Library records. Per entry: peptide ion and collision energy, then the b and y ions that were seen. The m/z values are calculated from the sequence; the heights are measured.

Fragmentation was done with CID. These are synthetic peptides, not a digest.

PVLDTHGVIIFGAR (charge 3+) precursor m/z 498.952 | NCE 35
175.119 <1> (y1)
197.128 <10> (b2)
225.627 <1> (y4^2)
246.156 <1> (y2)
282.169 <1> (y5^2)
303.178 <9> (y3)
310.213 <3> (b3)
332.177 <6> (b6^2)
338.711 <1> (y6^2)
360.687 <16> (b7^2)
388.245 <1> (y7^2)
410.222 <22> (b8^2)
425.239 <24> (b4)
450.246 <23> (y4)
466.764 <26> (b9^2)
485.285 <3> (y9^2)
523.306 <5> (b10^2)
535.809 <48> (y10^2)
563.330 <25> (y5)
593.322 <8> (y11^2)
596.840 <1> (b11^2)
625.351 <1> (b12^2)
649.864 <100> (y12^2)
660.869 <1> (b13^2)
663.346 <1> (b6)
676.414 <25> (y6)
699.399 <10> (y13^2)
720.367 <2> (b7)
775.482 <3> (y7)
819.436 <8> (b8)
832.504 <12> (y8)
932.520 <5> (b9)
969.563 <1> (y9)
1045.604 <1> (b10)
1070.611 <1> (y10)
1185.637 <1> (y11)

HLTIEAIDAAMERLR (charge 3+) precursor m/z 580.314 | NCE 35
175.119 <9> (y1)
233.145 <1> (b4^2)
251.150 <18> (b2)
287.177 <2> (y4^2)
288.203 <5> (y2)
297.666 <2> (b5^2)
333.184 <1> (b6^2)
352.198 <3> (b3)
352.697 <3> (y5^2)
388.216 <4> (y6^2)
423.734 <25> (y7^2)
444.304 <1> (y3)
447.240 <7> (b8^2)
465.282 <5> (b4)
481.248 <6> (y8^2)
482.759 <11> (b9^2)
518.277 <17> (b10^2)
537.790 <4> (y9^2)
583.797 <3> (b11^2)
594.325 <5> (b5)
637.830 <12> (y11^2)
648.319 <13> (b12^2)
665.362 <22> (b6)
694.372 <21> (y12^2)
704.387 <11> (y5)
726.369 <5> (b13^2)
744.896 <100> (y13^2)
775.424 <5> (y6)
778.446 <6> (b7)
782.911 <15> (b14^2)
801.438 <86> (y14^2)
846.461 <8> (y7)
893.473 <5> (b8)
961.488 <2> (y8)
964.510 <1> (b9)
1035.547 <1> (b10)
1145.609 <1> (y10)
1274.652 <1> (y11)
1295.630 <1> (b12)
1451.731 <1> (b13)

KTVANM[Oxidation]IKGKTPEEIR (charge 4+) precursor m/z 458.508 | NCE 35
165.113 <1> (b3^2)
175.119 <2> (y1)
209.126 <1> (y3^2)
230.150 <1> (b2)
257.653 <1> (b5^2)
288.203 <8> (y2)
291.499 <1> (y7^3)
301.509 <1> (b8^3)
322.174 <12> (y5^2)
329.218 <1> (b3)
331.171 <1> (b6^2)
353.205 <1> (y9^3)
363.215 <1> (b10^3)
372.698 <5> (y6^2)
387.713 <1> (b7^2)
390.900 <2> (y10^3)
396.897 <1> (b11^3)
400.255 <1> (b4)
417.246 <4> (y3)
429.248 <1> (b12^3)
439.911 <3> (y11^3)
451.760 <2> (b8^2)
465.256 <2> (y8^2)
472.262 <1> (b13^3)
477.926 <1> (y12^3)
480.271 <4> (b9^2)
501.605 <10> (y13^3)
514.298 <2> (b5)
515.276 <4> (b14^3)
529.304 <6> (y9^2)
534.628 <16> (y14^3)
544.318 <6> (b10^2)
546.288 <3> (y4)
568.310 <100> (y15^3)
585.846 <2> (y10^2)
594.842 <2> (b11^2)
643.341 <8> (y5)
643.368 <8> (b12^2)
659.363 <1> (y11^2)
661.334 <1> (b6)
716.385 <3> (y12^2)
744.389 <3> (y6)
751.903 <12> (y13^2)
772.411 <1> (b14^2)
774.418 <1> (b7)
801.438 <1> (y14^2)
851.961 <1> (y15^2)
872.484 <1> (y7)
902.513 <1> (b8)
929.505 <1> (y8)
959.534 <1> (b9)
1057.600 <1> (y9)
1170.684 <1> (y10)

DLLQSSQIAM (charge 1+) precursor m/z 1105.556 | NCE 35
334.180 <1> (y3)
342.202 <1> (b3)
462.238 <1> (y4)
470.261 <2> (b4)
549.270 <1> (y5)
557.293 <3> (b5)
636.302 <2> (y6)
644.325 <5> (b6)
764.361 <4> (y7)
772.384 <16> (b7)
877.445 <4> (y8)
885.468 <100> (b8)
956.505 <63> (b9)
990.529 <1> (y9)

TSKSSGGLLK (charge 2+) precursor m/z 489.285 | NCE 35
147.113 <7> (y1)
189.087 <3> (b2)
244.166 <2> (y5^2)
246.127 <1> (b5^2)
260.197 <18> (y2)
303.148 <1> (b7^2)
317.182 <2> (b3)
331.198 <22> (y7^2)
359.690 <36> (b8^2)
373.281 <14> (y3)
404.214 <4> (b4)
416.232 <74> (b9^2)
430.302 <2> (y4)
438.761 <2> (y9^2)
548.267 <1> (b6)
574.356 <1> (y6)
605.289 <1> (b7)
661.388 <21> (y7)
718.373 <100> (b8)
789.483 <45> (y8)
831.457 <58> (b9)
876.515 <1> (y9)

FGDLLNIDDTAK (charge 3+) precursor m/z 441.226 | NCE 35
147.113 <5> (y1)
160.102 <1> (y3^2)
205.097 <2> (b2)
218.150 <1> (y2)
275.129 <3> (y5^2)
319.198 <4> (y3)
320.124 <5> (b3)
331.671 <15> (y6^2)
388.693 <29> (y7^2)
433.208 <94> (b4)
434.225 <36> (y4)
445.235 <1> (y8^2)
501.777 <4> (y9^2)
546.292 <42> (b5)
549.251 <100> (y5)
559.290 <13> (y10^2)
660.335 <67> (b6)
662.336 <21> (y6)
773.419 <2> (b7)
776.378 <5> (y7)
888.446 <1> (b8)
889.463 <1> (y8)
1003.473 <1> (b9)

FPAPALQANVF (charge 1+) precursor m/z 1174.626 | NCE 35
379.198 <1> (y3)
413.218 <4> (b4)
450.235 <7> (y4)
484.255 <8> (b5)
578.293 <21> (y5)
597.340 <15> (b6)
691.377 <5> (y6)
725.398 <28> (b7)
762.414 <1> (y7)
796.435 <27> (b8)
859.467 <51> (y8)
910.478 <27> (b9)
930.504 <15> (y9)
1009.547 <100> (b10)
1027.557 <13> (y10)

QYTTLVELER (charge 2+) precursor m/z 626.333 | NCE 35
175.119 <1> (y1)
292.129 <9> (b2)
304.162 <13> (y2)
323.182 <1> (y5^2)
379.724 <1> (y6^2)
393.177 <4> (b3)
417.246 <26> (y3)
430.248 <2> (y7^2)
480.772 <8> (y8^2)
494.225 <3> (b4)
546.288 <100> (y4)
562.303 <18> (y9^2)
607.309 <10> (b5)
645.357 <95> (y5)
706.377 <6> (b6)
758.441 <28> (y6)
835.420 <3> (b7)
859.488 <20> (y7)
948.504 <3> (b8)
960.536 <33> (y8)
1077.546 <3> (b9)
1123.599 <5> (y9)